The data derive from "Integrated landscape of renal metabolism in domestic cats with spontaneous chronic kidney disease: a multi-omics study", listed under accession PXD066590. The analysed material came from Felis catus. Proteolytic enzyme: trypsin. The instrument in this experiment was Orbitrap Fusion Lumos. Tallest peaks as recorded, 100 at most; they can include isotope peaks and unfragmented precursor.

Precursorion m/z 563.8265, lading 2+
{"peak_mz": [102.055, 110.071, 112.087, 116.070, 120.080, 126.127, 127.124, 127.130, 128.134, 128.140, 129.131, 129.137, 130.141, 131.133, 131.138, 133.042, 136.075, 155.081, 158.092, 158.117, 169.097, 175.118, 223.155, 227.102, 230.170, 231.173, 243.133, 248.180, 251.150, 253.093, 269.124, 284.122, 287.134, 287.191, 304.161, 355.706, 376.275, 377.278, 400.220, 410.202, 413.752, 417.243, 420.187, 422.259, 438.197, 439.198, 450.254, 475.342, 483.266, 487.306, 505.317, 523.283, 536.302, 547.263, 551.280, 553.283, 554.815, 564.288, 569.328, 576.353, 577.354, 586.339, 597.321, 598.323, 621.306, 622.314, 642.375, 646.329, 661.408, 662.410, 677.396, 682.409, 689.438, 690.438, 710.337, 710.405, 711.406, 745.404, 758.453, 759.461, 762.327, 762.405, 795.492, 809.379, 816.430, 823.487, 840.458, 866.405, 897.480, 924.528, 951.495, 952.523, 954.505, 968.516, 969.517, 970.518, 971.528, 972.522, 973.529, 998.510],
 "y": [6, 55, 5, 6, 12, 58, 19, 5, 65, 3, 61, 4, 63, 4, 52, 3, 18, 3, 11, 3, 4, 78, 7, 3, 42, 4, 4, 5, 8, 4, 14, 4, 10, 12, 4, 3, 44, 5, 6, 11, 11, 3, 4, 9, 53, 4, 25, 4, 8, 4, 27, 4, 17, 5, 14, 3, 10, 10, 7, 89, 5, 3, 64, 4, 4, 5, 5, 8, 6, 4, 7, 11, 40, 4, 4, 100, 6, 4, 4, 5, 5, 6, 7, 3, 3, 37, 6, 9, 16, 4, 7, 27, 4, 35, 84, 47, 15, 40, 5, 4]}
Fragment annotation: 175.118 (y1 +R) | 304.161 (y2 +E) | 417.243 (y3 +I) | 677.396 (y5 +FL) | 840.458 (y6 +Y) | 287.191 (b1 +[TMT6plex]-G) | 450.254 (b2 +Y) | 597.321 (b3 +F) | 710.405 (b4 +L) | 823.487 (b5 +I) | 952.523 (b6 +E) | 158.092 (y1-NH3) | 287.134 (y2-NH3) | 400.220 (y3-NH3) | 422.259 (a2) | 569.328 (a3) | 682.409 (a4) | 795.492 (a5) | 554.815 (precursor-H2O++) | 102.055 (imm E) | 112.087 (imm R-NH3) | 120.080 (imm F) | 136.075 (imm Y) | 230.170 (intact tag) | 126.127 (tag reporter) | 127.124 (tag reporter) | 127.130 (tag reporter) | 128.134 (tag reporter) | 128.140 (tag reporter) | 129.131 (tag reporter) | 129.137 (tag reporter) | 130.141 (tag reporter) | 131.133 (tag reporter) | 131.138 (tag reporter) | 231.173 (intact tag isotope) | 598.323 (b3 isotope) | 711.406 (b4 isotope)
Putative peptide: [TMT6plex]-GYFLIER, probability 0.99
Mods: a TMT 6/10/11-plex tag on the N-terminus
Cleavages seen: 6 of 6
Order not shown by the fragments: none